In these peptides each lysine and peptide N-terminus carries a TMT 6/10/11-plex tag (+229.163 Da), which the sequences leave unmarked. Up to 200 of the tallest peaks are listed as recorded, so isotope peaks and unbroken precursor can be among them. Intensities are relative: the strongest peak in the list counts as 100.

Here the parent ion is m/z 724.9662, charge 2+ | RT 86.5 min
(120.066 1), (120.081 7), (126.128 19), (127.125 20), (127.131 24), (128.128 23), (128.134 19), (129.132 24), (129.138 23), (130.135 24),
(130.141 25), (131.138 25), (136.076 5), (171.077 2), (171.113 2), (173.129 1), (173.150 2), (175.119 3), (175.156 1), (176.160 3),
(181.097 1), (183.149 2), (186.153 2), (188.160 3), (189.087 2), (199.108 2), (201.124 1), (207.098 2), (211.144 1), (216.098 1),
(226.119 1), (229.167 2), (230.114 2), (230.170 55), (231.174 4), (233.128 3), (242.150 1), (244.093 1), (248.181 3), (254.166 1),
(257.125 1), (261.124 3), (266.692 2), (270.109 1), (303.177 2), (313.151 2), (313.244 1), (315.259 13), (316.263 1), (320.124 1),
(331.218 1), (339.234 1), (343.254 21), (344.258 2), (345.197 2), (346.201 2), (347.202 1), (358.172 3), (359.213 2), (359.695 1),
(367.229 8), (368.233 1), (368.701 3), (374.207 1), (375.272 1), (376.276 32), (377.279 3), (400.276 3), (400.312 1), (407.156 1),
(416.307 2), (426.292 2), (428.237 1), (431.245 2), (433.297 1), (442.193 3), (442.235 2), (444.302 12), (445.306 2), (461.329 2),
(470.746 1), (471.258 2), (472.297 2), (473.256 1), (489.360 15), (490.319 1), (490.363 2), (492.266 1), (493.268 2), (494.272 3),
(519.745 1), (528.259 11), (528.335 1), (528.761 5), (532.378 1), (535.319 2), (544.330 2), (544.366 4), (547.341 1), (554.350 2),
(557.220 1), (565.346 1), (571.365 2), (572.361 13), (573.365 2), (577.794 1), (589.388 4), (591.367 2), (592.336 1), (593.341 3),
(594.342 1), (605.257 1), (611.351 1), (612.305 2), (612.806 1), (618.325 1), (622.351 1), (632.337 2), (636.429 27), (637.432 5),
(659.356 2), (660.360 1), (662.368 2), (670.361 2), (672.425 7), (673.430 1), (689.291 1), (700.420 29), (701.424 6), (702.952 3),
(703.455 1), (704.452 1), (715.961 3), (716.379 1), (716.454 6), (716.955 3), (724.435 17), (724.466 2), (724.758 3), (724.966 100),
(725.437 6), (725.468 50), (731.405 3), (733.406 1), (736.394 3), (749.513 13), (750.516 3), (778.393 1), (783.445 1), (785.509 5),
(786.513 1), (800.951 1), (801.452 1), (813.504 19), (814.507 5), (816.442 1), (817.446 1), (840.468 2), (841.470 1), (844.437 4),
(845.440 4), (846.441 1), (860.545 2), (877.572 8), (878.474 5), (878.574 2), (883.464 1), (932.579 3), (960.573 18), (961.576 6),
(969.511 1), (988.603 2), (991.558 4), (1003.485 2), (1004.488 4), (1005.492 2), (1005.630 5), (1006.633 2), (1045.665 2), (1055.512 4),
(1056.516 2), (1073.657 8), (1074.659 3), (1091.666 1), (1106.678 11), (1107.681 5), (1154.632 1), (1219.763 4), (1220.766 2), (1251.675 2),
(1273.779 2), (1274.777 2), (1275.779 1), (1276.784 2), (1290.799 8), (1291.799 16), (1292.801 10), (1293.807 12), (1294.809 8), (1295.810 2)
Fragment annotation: y1+ +K at 376.276, y2+ +I at 489.360, y3+ +F at 636.429, y4+ +I at 749.513, y5+ +Q at 877.572, y6+ +Q at 1005.630, y7+ +T at 1106.678, b1+ +L at 343.254, b2+ +T at 444.302, b3+ +Q at 572.361, b4+ +Q at 700.420, b5+ +I at 813.504, b6+ +F at 960.573, b7+ +I at 1073.657, y5-NH3+ at 860.545, y6-NH3+ at 988.603, b2-H2O+ at 426.292, b3-H2O+ at 554.350, a1+ at 315.259, a2+ at 416.307, a3+ at 544.366, a4+ at 672.425, a5+ at 785.509, a6+ at 932.579, a7+ at 1045.665, precursor-H2O++ at 715.961, precursor-NH3++ at 716.454, precursor++ at 724.966, internal TQ at 230.114, internal QI at 242.150, internal QQ at 257.125, internal TQQ at 358.172, internal TQQI at 471.258, Imm-F at 120.081, tag ion at 230.170, reporter ion at 126.128, reporter ion at 127.125, reporter ion at 127.131, reporter ion at 128.128, reporter ion at 128.134, reporter ion at 129.132, reporter ion at 129.138, reporter ion at 130.135, reporter ion at 130.141, reporter ion at 131.138, tag ion isotope at 231.174, a1+ isotope at 316.263, b1+ isotope at 344.258, y1+ isotope at 377.279, b2+ isotope at 445.306, y2+ isotope at 490.363, b3+ isotope at 573.365, y3+ isotope at 637.432, a4+ isotope at 673.430, b4+ isotope at 701.424, precursor-NH3++ isotope at 716.955, precursor++ isotope at 725.468, y4+ isotope at 750.516, a5+ isotope at 786.513, b5+ isotope at 814.507, y5+ isotope at 878.574, b6+ isotope at 961.576, y6+ isotope at 1006.633, b7+ isotope at 1074.659, y7+ isotope at 1107.681
Sequence: LTQQIFIK
Confidence: 99%
Modified residues: only the fixed ones
Formula: C63[13C]8H119N13[15N]2O16
Theoretical neutral mass: 1447.9168 Da
Bond coverage: 7 of 7
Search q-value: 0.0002
Observed mass: 1447.918 Da

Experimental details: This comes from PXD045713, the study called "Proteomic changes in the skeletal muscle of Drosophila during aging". Derived from Drosophila melanogaster. Conditions of this sample: run type: fraction series; strain: w1118; material: thorax (skeletal muscle), male; mixed conditions: age 1 week and 8 weeks; fraction: 14. Proteolytic enzyme: trypsin. Precursors were fragmented using HCD; instrument: Orbitrap Fusion.